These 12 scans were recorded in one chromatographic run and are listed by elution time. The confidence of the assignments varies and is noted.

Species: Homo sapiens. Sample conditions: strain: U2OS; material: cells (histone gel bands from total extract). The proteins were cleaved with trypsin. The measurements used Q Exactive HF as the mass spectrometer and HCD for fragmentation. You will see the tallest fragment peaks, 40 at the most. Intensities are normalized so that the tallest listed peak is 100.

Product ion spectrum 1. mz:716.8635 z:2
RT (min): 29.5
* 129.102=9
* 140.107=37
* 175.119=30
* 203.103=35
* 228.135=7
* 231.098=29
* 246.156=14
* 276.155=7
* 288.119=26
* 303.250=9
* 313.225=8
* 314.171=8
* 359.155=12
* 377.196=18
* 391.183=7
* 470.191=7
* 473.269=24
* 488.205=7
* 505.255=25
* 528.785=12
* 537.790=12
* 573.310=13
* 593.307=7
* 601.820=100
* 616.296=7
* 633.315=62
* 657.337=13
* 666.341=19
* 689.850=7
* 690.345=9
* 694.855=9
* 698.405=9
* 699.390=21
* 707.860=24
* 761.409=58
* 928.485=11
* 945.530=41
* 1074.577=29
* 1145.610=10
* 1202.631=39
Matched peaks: 175.119 (y1) | 246.156 (y2) | 377.196 (y3) | 505.255 (y4) | 633.315 (y5) | 761.409 (y6) | 945.530 (y7) | 473.269 (y7++) | 1074.577 (y8) | 537.790 (y8++) | 1145.610 (y9) | 573.310 (y9++) | 1202.631 (y10) | 601.820 (y10++) | 666.341 (y11++) | 231.098 (b2) | 288.119 (b3) | 359.155 (b4) | 528.785 (y8-H2O++) | 593.307 (y10-NH3++) | 657.337 (y11-H2O++) | 470.191 (b5-H2O) | 203.103 (a2) | 707.860 (precursor-H2O++) | 313.225 (int K[Propionyl]K) | 314.171 (int EK[Propionyl])
Match: TEGAEK[Propionyl]KQQMAR (85%) / another sequence or form (15%)

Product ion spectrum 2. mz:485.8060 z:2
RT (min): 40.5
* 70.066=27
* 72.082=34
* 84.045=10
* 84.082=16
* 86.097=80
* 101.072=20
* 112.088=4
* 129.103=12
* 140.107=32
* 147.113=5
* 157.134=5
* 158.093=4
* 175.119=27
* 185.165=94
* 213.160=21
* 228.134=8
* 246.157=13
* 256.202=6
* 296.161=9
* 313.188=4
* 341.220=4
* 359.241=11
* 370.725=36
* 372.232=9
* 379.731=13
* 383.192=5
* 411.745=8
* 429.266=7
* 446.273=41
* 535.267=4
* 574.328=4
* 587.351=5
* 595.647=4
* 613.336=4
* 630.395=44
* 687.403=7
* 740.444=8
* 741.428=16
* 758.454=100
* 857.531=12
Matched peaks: 175.119 (y1) | 246.157 (y2) | 359.241 (y3) | 446.273 (y4) | 630.395 (y5) | 758.454 (y6) | 379.731 (y6++) | 857.531 (y7) | 429.266 (y7++) | 213.160 (b2) | 341.220 (b3) | 158.093 (y1-NH3) | 740.444 (y6-H2O) | 741.428 (y6-NH3) | 370.725 (y6-H2O++) | 185.165 (a2) | 228.134 (int VQ) | 313.188 (int QK[Propionyl]) | 72.082 (Imm-V) | 84.045 (Imm-Q-NH3) | 86.097 (Imm-L/I) | 101.072 (Imm-Q) | 112.088 (Imm-R-NH3)
Match: LVQK[Propionyl]SLAR (90%)

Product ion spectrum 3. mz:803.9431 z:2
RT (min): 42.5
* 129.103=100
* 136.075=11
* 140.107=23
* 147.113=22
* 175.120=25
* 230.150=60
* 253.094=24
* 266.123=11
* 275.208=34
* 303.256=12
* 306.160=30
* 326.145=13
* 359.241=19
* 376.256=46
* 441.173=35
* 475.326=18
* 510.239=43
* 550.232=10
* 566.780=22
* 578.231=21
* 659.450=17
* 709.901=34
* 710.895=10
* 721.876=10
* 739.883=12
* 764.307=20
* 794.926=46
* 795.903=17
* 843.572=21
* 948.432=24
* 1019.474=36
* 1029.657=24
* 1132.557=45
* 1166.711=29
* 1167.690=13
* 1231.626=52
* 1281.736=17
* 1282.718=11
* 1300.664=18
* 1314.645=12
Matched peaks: 147.113 (y1) | 275.208 (y2) | 376.256 (y3) | 475.326 (y4) | 659.450 (y6) | 843.572 (y7) | 1029.657 (y8) | 1166.711 (y9) | 1281.736 (y10) | 709.901 (y11++) | 326.145 (b3) | 441.173 (b4) | 578.231 (b5) | 764.307 (b6) | 948.432 (b7) | 1019.474 (b8) | 510.239 (b8++) | 1132.557 (b9) | 566.780 (b9++) | 1231.626 (b10) | 129.103 (y1-H2O) | 1314.645 (b11-H2O) | 721.876 (b12-H2O++) | 794.926 (precursor-H2O++) | 230.150 (int TK) | 253.094 (int HD)
Match: STHDHWK[Propionyl]ALVTKK (90%)

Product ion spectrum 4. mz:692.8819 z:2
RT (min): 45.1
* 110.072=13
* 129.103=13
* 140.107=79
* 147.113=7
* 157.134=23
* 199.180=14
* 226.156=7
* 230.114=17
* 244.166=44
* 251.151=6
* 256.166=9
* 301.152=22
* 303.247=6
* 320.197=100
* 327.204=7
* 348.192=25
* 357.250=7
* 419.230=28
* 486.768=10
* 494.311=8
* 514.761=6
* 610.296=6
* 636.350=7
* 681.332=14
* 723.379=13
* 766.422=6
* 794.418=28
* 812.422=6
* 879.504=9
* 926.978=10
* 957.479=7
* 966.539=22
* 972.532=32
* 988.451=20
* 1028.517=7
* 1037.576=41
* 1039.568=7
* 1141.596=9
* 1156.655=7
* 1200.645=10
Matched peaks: 147.113 (y1) | 244.166 (y2) | 357.250 (y3) | 494.311 (y4) | 879.504 (y8) | 966.539 (y9) | 1037.576 (y10) | 1200.645 (y11) | 348.192 (b2) | 419.230 (b3) | 1028.517 (b9) | 514.761 (b9++) | 1141.596 (b10) | 129.103 (y1-H2O) | 226.156 (y2-H2O) | 157.134 (a1) | 320.197 (a2) | 251.151 (int LH) | 110.072 (Imm-H)
Match: K[Propionyl]YASSANLHLPK (90%)

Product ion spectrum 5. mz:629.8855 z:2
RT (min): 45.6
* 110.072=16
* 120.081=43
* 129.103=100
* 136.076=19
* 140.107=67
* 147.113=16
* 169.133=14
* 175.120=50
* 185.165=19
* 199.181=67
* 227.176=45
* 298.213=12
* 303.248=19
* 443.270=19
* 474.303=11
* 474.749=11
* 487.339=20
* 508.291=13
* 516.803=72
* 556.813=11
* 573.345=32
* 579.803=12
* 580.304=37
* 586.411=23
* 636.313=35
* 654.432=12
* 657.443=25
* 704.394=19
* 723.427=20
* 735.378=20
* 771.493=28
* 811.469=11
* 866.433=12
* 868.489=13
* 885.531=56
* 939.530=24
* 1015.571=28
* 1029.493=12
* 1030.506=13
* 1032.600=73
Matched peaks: 175.120 (y1) | 487.339 (y3) | 586.411 (y4) | 657.443 (y5) | 771.493 (y6) | 885.531 (y7) | 443.270 (y7++) | 1032.600 (y8) | 516.803 (y8++) | 573.345 (y9++) | 227.176 (b2) | 1015.571 (y8-NH3) | 508.291 (y8-NH3++) | 939.530 (b8-NH3) | 199.181 (a2) | 120.081 (Imm-F)
Match: ILFNNAVK[Propionyl]KR (45%) / ILFNNAVKK[Propionyl]R (45%)
These differ only in where the modification sits.

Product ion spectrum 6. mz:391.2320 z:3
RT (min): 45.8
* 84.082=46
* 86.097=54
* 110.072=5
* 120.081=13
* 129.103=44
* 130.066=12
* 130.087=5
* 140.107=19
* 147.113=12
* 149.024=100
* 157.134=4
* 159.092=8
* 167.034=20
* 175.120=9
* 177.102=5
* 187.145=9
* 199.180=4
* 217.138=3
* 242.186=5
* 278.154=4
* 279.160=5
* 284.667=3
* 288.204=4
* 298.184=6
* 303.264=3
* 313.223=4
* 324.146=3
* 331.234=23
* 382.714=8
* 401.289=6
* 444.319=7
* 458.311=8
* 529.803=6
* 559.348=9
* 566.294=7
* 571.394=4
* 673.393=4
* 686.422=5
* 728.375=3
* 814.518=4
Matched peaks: 147.113 (y1) | 331.234 (y2) | 444.319 (y3) | 559.348 (y4) | 673.393 (y5) | 529.803 (y8++) | 242.186 (b2) | 313.223 (b3) | 728.375 (b6) | 129.103 (y1-H2O) | 130.087 (y1-NH3) | 84.082 (Imm-K-NH3) | 86.097 (Imm-L/I) | 159.092 (Imm-W)
Match: LKAWNDIK[Propionyl]K (90%)

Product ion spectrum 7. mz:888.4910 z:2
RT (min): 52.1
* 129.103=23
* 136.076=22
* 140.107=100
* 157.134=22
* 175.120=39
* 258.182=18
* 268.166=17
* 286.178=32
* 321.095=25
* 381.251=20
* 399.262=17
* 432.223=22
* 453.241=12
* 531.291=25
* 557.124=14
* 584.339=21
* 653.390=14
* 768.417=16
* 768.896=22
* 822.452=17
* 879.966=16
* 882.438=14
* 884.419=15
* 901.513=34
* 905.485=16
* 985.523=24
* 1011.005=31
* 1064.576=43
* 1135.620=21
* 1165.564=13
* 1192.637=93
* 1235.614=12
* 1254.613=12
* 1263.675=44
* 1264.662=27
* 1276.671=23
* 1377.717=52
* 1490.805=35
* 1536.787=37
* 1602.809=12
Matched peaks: 175.120 (y1) | 432.223 (y3) | 531.291 (y4) | 901.513 (y7) | 1064.576 (y8) | 1135.620 (y9) | 1192.637 (y10) | 1263.675 (y11) | 1377.717 (y12) | 1490.805 (y13) | 286.178 (b2) | 399.262 (b3) | 584.339 (b5) | 268.166 (b2-H2O) | 381.251 (b3-H2O) | 157.134 (a1) | 258.182 (a2) | 136.076 (Imm-Y)
Match: K[Propionyl]TLNAGAYSK[Propionyl]VVQER (85%) / another sequence or form (15%)

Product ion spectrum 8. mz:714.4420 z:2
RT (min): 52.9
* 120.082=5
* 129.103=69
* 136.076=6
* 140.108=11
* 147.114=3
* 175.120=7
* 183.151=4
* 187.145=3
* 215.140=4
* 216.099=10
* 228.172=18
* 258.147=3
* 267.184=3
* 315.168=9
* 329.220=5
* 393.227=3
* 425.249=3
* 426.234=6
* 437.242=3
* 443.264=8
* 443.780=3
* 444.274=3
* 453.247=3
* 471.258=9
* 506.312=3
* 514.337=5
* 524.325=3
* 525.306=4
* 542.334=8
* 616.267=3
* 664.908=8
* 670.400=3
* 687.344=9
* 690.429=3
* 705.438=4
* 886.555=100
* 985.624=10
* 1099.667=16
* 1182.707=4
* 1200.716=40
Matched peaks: 175.120 (y1) | 393.227 (y3) | 506.312 (y4) | 690.429 (y5) | 886.555 (y7) | 443.780 (y7++) | 985.624 (y8) | 1099.667 (y9) | 1200.716 (y10) | 664.908 (y11++) | 228.172 (b2) | 329.220 (b3) | 443.264 (b4) | 542.334 (b5) | 425.249 (b4-H2O) | 426.234 (b4-NH3) | 524.325 (b5-H2O) | 525.306 (b5-NH3) | 514.337 (a5) | 705.438 (precursor-H2O++) | 216.099 (int TN) | 315.168 (int TNV) | 120.082 (Imm-F)
Match: VKTNVPVK[Propionyl]LFAR (90%)

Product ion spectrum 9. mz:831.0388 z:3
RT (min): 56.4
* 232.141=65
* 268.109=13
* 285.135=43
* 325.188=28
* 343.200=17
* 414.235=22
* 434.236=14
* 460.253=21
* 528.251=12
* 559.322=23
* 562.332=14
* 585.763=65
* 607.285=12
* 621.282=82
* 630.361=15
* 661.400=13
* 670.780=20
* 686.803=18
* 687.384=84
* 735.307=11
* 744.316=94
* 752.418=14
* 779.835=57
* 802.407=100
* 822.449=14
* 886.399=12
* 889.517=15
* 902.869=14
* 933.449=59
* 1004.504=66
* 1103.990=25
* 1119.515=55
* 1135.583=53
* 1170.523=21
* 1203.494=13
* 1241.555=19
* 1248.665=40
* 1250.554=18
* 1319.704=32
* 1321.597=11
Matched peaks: 232.141 (y2) | 460.253 (y4) | 559.322 (y5) | 630.361 (y6) | 687.384 (y7) | 802.407 (y8) | 933.449 (y9) | 1119.515 (y11) | 1250.554 (y12) | 1321.597 (y13) | 1103.990 (y20++) | 285.135 (b2) | 528.251 (b8++) | 1170.523 (b9) | 585.763 (b9++) | 1241.555 (b10) | 621.282 (b10++) | 686.803 (b11++) | 744.316 (b12++) | 779.835 (b13++) | 902.869 (b15++) | 735.307 (b12-H2O++)
Match: FHDK[Propionyl]RDAEDAMDAMDGAVLDGR (85%) / another sequence or form (15%)

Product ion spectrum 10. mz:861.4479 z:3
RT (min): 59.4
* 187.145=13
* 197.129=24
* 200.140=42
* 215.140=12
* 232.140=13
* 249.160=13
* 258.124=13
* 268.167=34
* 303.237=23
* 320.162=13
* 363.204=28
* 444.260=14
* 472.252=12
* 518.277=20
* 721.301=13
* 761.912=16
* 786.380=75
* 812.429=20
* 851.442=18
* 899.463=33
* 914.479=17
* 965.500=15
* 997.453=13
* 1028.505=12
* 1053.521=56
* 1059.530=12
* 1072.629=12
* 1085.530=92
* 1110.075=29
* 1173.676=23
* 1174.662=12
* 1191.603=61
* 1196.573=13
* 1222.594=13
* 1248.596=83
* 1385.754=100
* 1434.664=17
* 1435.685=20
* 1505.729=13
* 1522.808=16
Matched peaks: 232.140 (y2) | 1072.629 (y9) | 1173.676 (y10) | 1385.754 (y12) | 1522.808 (y13) | 761.912 (y13++) | 914.479 (y16++) | 1053.521 (y18++) | 1110.075 (y19++) | 1191.603 (y20++) | 200.140 (b2) | 363.204 (b3) | 1059.530 (b9) | 1196.573 (b10) | 997.453 (b17-NH3++)
Match: AKYIYDSAFHPDTGEK[Propionyl]MILIGR as its M+1 isotope (40%) / another sequence or form (60%)

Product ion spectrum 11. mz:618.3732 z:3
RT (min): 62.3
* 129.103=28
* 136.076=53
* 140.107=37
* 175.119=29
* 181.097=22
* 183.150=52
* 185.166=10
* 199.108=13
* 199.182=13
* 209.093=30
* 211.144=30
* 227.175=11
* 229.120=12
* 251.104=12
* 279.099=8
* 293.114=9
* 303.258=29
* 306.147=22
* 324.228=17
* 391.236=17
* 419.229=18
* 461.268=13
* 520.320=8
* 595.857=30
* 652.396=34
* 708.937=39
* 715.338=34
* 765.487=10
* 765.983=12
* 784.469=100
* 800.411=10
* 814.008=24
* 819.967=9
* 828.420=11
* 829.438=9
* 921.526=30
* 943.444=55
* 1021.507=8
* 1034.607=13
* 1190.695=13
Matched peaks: 175.119 (y1) | 784.469 (y6) | 921.526 (y7) | 461.268 (y7++) | 1034.607 (y8) | 1190.695 (y10) | 595.857 (y10++) | 652.396 (y11++) | 708.937 (y12++) | 765.487 (y13++) | 814.008 (y14++) | 209.093 (b2-H2O) | 306.147 (b3-H2O) | 419.229 (b4-H2O) | 199.108 (a2) | 183.150 (int PL-CO) | 199.182 (int LL-CO) | 211.144 (int PL) | 227.175 (int LL) | 324.228 (int PLL) | 765.983 (y13++ isotope)
Match: EPPLLLGVLHPNTK[Propionyl]LR (75%) / another sequence or form (25%)

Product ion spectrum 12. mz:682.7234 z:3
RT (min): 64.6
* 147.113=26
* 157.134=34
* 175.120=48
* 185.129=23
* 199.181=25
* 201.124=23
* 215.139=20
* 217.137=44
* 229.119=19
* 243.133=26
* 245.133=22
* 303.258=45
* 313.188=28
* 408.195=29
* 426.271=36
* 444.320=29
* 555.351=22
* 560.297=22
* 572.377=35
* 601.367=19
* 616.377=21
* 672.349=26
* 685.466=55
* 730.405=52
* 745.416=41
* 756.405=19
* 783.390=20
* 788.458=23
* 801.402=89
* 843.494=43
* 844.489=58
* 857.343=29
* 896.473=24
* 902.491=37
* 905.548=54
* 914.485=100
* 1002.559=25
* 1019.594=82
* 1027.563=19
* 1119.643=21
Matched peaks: 147.113 (y1) | 444.320 (y3) | 572.377 (y4) | 685.466 (y5) | 905.548 (y7) | 1019.594 (y8) | 844.489 (y14++) | 801.402 (b7) | 914.485 (b8) | 1027.563 (b9) | 555.351 (y4-NH3) | 1002.559 (y8-NH3) | 783.390 (b7-H2O) | 896.473 (b8-H2O) | 157.134 (int AL-CO) | 185.129 (int AL) | 215.139 (int LE-CO) | 243.133 (int LE) | 313.188 (int QK[Propionyl]) | 426.271 (int IQK[Propionyl])
Match: TKEEALELINGYIQK[Propionyl]IK (90%)